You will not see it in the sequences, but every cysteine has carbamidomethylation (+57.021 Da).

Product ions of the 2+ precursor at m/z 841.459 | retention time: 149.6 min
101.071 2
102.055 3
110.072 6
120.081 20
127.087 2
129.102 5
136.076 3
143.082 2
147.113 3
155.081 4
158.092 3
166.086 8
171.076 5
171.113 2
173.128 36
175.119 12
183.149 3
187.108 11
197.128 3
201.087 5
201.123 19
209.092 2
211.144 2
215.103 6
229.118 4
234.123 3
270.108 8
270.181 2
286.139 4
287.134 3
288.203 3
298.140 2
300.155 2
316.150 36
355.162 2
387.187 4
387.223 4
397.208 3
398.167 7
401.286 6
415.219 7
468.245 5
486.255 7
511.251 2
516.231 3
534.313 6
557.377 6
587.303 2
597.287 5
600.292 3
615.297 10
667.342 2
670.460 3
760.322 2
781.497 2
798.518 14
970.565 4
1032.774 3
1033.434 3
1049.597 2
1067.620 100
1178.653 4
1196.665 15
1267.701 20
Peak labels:
y1 +R: 175.119
y2 +L: 288.203
y3 +L: 401.286
y5 +GV: 557.377
y6 +L: 670.460
y7 +Q: 798.518
y9 +GD: 970.565
y10 +P: 1067.620
y10^2: 534.313
y11 +E: 1196.665
y12 +A: 1267.701
b2 +SL: 201.123
b3 +D: 316.150
b4 +V: 415.219
b5 +A: 486.255
b6 +E: 615.297
y1-17: 158.092
y7-17: 781.497
y11-18: 1178.653
b3-18: 298.140
b4-18: 397.208
b5-18: 468.245
b6-18: 597.287
a2: 173.128
a4: 387.223
a6: 587.303
internal PG-28: 127.087
internal PG: 155.081
internal VA: 171.113
internal DV-28: 187.108
internal AE: 201.087
internal DV: 215.103
internal LD: 229.118
internal PGD: 270.108
internal LGV: 270.181
internal DVA: 286.139
internal VAE: 300.155
internal AEPG: 355.162
internal PGDQ: 398.167
internal PGDQL: 511.251
Q immonium: 101.071
E immonium: 102.055
Leading candidate: SLDVAEPGDQLGVLLR (99%)
Modifications: none
Share of listed intensity explained: 82%

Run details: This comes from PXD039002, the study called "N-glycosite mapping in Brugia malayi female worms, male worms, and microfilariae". Derived from Brugia malayi. Sample conditions: material: whole worms; time: adult male; treatment: PNGase F deglycosylation in 18O water; extract: total tryptic peptides (no enrichment). Protein cleavage by trypsin. The instrument was Q Exactive.